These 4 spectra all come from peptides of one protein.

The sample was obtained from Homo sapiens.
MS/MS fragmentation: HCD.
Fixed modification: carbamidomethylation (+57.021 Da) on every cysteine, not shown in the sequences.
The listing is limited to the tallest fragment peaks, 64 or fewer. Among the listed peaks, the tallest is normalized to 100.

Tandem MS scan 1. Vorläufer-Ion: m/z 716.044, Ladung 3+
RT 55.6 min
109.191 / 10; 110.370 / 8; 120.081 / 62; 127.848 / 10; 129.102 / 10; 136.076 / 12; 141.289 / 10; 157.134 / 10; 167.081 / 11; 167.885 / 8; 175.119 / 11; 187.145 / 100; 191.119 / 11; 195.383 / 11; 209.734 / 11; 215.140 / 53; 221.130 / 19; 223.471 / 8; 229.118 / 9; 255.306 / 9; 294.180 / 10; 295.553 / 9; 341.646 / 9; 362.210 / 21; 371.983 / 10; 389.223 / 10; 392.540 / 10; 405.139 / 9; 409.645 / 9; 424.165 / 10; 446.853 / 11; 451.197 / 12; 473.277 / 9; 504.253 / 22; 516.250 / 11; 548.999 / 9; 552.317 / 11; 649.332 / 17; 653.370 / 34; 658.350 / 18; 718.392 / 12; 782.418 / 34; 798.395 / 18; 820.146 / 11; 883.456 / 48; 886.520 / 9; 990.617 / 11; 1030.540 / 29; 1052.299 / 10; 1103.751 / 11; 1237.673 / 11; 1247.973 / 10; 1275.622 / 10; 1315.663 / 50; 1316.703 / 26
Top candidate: TIFAGLDLPSTFTETTLYR (high, 99%)
Interpreted peaks: 175.119: y1; 552.317: y4; 653.370: y5; 782.418: y6; 883.456: y7; 1030.540: y8; 1315.663: y11; 215.140: b2; 362.210: b3; 718.392: b7; 649.332: y11-H2O^2+; 187.145: a2; 229.118: internal-LD; 389.223: internal-IFAG; 120.081: imm(F); 136.076: imm(Y)

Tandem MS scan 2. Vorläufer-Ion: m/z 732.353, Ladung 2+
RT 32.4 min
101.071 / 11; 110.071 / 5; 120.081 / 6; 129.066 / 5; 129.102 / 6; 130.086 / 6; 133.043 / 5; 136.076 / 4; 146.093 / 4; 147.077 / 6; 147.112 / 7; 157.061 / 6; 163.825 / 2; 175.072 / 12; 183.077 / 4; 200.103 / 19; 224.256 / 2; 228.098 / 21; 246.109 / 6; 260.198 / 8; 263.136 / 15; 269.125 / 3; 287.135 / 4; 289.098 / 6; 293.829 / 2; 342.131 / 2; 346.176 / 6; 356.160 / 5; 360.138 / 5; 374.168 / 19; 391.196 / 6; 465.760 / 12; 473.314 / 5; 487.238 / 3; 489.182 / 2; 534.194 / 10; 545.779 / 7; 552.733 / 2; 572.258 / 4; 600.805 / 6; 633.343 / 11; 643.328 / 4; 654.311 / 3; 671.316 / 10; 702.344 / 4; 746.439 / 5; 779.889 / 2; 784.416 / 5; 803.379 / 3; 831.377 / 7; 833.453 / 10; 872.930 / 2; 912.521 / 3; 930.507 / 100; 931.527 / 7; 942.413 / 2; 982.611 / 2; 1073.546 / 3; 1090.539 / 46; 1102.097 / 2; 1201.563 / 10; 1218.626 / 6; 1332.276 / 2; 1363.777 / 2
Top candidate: SSAQCPSLCNVLK (high, 99%)
Interpreted peaks: 147.112: y1; 260.198: y2; 473.314: y4; 633.343: y5; 833.453: y7; 930.507: y8; 465.760: y8^2+; 1090.539: y9; 545.779: y9^2+; 175.072: b2; 246.109: b3; 374.168: b4; 534.194: b5; 831.377: b8; 129.102: y1-H2O; 130.086: y1-NH3; 1201.563: y10-NH3; 600.805: y10-H2O^2+; 157.061: b2-H2O; 228.098: b3-H2O; 356.160: b4-H2O; 147.077: a2; 346.176: a4; 803.379: a8; 200.103: internal-AQ; 269.125: internal-SAQ-H2O; 287.135: internal-SAQ; 289.098: internal-QC; 487.238: internal-LCNV; 671.316: internal-PSLCNV; 101.071: imm(Q); 133.043: imm(C(cam))

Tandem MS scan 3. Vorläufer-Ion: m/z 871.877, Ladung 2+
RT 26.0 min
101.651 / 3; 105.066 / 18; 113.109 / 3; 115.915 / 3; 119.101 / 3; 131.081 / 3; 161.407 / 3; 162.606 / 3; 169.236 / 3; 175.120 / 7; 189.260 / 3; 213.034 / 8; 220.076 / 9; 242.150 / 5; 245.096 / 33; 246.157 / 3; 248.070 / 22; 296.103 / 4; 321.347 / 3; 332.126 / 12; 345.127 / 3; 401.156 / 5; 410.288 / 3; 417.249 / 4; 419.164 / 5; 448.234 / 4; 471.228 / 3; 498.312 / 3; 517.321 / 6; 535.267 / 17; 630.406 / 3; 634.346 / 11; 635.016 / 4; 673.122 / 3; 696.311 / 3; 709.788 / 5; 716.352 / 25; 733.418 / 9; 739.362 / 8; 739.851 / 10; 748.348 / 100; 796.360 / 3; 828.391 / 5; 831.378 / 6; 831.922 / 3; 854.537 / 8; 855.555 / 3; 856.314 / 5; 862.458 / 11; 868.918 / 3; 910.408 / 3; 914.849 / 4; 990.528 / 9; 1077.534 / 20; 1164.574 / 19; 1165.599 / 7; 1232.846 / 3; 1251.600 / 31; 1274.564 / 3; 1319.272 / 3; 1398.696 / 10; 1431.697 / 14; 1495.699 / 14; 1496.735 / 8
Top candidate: SCPM(ox)SSSQEVVSCLR (high, 99%)
Interpreted peaks: 175.120: y1; 448.234: y3; 535.267: y4; 634.346: y5; 862.458: y7; 1077.534: y9; 1164.574: y10; 1251.600: y11; 1495.699: y13; 748.348: y13^2+; 248.070: b2; 345.127: b3; 1431.697: y13-CH4SO; 716.352: y13-CH4SO^2+; 220.076: a2; 245.096: internal-PM(ox); 332.126: internal-PM(ox)S; 419.164: internal-PM(ox)SS

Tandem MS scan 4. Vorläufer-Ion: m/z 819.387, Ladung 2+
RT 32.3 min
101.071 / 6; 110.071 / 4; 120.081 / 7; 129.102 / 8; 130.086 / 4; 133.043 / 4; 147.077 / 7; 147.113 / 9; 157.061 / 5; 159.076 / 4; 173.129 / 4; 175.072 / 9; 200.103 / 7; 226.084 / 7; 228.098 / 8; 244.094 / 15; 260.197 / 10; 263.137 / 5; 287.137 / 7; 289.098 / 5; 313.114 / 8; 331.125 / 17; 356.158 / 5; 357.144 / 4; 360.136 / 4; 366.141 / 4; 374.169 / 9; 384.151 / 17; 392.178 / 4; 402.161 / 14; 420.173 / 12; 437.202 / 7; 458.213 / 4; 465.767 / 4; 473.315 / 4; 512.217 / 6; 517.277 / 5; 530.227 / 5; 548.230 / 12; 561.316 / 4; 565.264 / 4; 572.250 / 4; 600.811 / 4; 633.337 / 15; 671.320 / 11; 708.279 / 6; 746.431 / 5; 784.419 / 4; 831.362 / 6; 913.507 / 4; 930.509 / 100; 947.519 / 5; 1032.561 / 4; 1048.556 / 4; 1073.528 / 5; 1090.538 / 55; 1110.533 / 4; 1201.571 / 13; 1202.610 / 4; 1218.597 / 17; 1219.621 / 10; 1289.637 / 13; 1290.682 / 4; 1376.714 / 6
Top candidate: SSSSAQCPSLCNVLK (high, 99%)
Interpreted peaks: 147.113: y1; 260.197: y2; 473.315: y4; 633.337: y5; 746.431: y6; 930.509: y8; 1090.538: y9; 1218.597: y10; 1289.637: y11; 175.072: b2; 420.173: b5; 548.230: b6; 129.102: y1-H2O; 130.086: y1-NH3; 1201.571: y10-NH3; 157.061: b2-H2O; 244.094: b3-H2O; 331.125: b4-H2O; 402.161: b5-H2O; 530.227: b6-H2O; 147.077: a2; 392.178: a5; 159.076: internal-SA; 200.103: internal-AQ; 287.137: internal-SAQ; 289.098: internal-QC; 360.136: internal-AQC; 374.169: internal-SSAQ; 572.250: internal-PSLCN; 671.320: internal-PSLCNV; 101.071: imm(Q); 133.043: imm(C(cam))

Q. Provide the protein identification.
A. Thyroglobulin (TG, P01266).